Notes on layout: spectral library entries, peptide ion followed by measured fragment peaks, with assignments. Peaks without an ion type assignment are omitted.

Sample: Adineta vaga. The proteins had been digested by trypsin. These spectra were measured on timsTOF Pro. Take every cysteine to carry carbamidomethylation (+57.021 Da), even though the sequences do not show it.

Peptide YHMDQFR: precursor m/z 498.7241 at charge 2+
	273.138 <5> "a2"
	301.130 <17> "b2"
	322.189 <3> "y2"
	384.134 <4> "int HMD"
	417.190 <34> "y6 2+"
	432.174 <5> "b3"
	433.223 <3> "y3-NH3"
	450.249 <19> "y3"
	565.275 <34> "y4"
	678.304 <4> "y5-H2O"
	679.288 <6> "y5-NH3"
	696.314 <100> "y5"
	833.374 <11> "y6"
Certainty: 99%

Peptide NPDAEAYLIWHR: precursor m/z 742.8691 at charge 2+
	309.121 <9> "b3-H2O"
	312.176 <17> "y2"
	327.129 <9> "b3"
	398.167 <29> "b4"
	413.170 <14> "int PDAE"
	484.205 <6> "int PDAEA"
	498.258 <100> "y3"
	509.198 <5> "b5-H2O"
	510.184 <12> "b5-NH3"
	527.211 <40> "b5"
	570.254 <10> "a6"
	579.807 <17> "y9 2+"
	581.224 <25> "b6-NH3"
	598.248 <38> "b6"
	611.343 <80> "y4"
	647.265 <6> "int PDAEAY"
	676.845 <9> "y11-H2O 2+"
	685.849 <55> "y11 2+"
	686.349 <57> "y11 2+ 13C"
	724.427 <86> "y5"
	733.864 <8> "parent-H2O 2+"
	734.357 <48> "parent-NH3 2+"
	761.309 <10> "b7"
	857.368 <7> "b8-NH3"
	874.398 <15> "b8"
	887.490 <73> "y6"
	958.526 <84> "y7"
	1069.562 <12> "y8-H2O"
	1087.566 <62> "y8"
	1158.604 <37> "y9"
	1256.617 <6> "y10-NH3"
	1273.634 <20> "y10"
Certainty: 99%